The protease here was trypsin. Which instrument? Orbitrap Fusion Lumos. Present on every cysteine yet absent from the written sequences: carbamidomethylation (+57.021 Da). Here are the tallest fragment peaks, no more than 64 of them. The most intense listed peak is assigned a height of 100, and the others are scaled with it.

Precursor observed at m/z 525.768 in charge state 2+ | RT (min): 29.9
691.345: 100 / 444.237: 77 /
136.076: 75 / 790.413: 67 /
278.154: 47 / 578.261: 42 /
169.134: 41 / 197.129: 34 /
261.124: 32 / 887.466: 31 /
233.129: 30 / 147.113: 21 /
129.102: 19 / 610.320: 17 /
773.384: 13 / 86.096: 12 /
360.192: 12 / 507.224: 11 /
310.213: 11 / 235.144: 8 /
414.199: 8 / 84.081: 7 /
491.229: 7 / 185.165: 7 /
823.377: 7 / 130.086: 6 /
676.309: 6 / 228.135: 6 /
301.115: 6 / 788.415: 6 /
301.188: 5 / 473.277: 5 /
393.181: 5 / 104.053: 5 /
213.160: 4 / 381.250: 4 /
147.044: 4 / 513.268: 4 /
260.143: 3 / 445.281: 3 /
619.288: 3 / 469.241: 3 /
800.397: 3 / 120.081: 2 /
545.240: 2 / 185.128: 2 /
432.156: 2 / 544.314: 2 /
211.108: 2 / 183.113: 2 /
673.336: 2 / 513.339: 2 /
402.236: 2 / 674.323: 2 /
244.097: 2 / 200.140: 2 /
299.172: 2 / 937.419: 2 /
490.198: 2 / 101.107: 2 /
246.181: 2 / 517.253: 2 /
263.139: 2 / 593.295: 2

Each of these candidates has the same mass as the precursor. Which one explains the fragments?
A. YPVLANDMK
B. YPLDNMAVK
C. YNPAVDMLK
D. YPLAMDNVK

Option A. Match counts for b and y ions: 14 for A, 6 for B, 3 for C and 6 for D.

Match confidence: 99%
Peak identities: 84.08: immonium K-NH3; 86.10: immonium L/I; 101.11: immonium K; 104.05: immonium M; 129.10: y1-H2O; 130.09: y1-NH3; 136.08: immonium Y; 147.11: y1; 169.13: internal PV-CO; 185.13: internal LA; 185.17: internal VL-CO; 197.13: internal PV; 213.16: internal VL; 233.13: a2; 260.14: y2-H2O; 261.12: b2; 278.15: y2; 299.17: internal LAN; 301.12: internal AND; 310.21: internal PVL; 360.19: b3; 381.25: internal PVLA; 393.18: y3; 414.20: internal LAND; 432.16: internal ANDM; 444.24: y8++; 445.28: a4; 473.28: b4; 490.20: y4-NH3; 507.22: y4; 517.25: precursor-NH3++; 544.31: b5; 578.26: y5; 610.32: internal PVLAND; 673.34: y6-H2O; 674.32: y6-NH3; 691.35: y6; 773.38: b7; 790.41: y7; 887.47: y8